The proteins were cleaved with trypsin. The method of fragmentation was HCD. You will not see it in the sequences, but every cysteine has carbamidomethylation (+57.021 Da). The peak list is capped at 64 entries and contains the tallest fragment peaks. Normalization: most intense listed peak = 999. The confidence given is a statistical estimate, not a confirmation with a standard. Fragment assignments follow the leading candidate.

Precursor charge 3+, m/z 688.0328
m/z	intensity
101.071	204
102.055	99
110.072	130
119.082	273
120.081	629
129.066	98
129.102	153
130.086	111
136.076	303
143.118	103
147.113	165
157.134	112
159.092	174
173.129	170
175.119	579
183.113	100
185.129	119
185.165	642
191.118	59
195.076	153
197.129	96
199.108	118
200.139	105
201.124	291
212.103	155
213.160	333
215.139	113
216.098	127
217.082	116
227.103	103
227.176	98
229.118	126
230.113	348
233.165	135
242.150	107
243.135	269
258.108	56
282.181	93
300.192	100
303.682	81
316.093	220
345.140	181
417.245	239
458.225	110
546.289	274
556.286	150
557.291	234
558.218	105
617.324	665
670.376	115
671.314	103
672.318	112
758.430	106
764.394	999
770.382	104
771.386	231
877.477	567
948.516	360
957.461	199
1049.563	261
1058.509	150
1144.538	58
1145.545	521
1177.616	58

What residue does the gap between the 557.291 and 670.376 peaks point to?
Here the gap is 113.085, a match for leucine or isoleucine (L/I) with its residue mass of 113.084.

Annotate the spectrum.
175.119: y1 +R
417.245: y3 +IE
546.289: y4 +E
617.324: y5 +A
764.394: y6 +F
877.477: y7 +L
948.516: y8 +A
1049.563: y9 +T
1177.616: y10 +Q
213.160: b2 +VL
300.192: b3 +S
557.291: b5 +EQ
670.376: b6 +L
282.181: b3-18
185.165: a2
157.134: internal AL-28
173.129: internal LS-28
183.113: internal LS-18
185.129: internal AL
201.124: internal LS
212.103: internal QT-18
215.139: internal EI-28
216.098: internal SQ
217.082: internal SE
230.113: internal QT
242.150: internal QL
243.135: internal EI
258.108: internal EQ
345.140: internal SEQ
458.225: internal LSEQ
101.071: Q immonium
102.055: E immonium
120.081: F immonium

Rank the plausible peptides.
  VLSEQLSQQTALFAEIER [0.99]

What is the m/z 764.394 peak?
Ion y6 is the peak at m/z 764.394: the last 6 residues (FAEIER), charge 1+.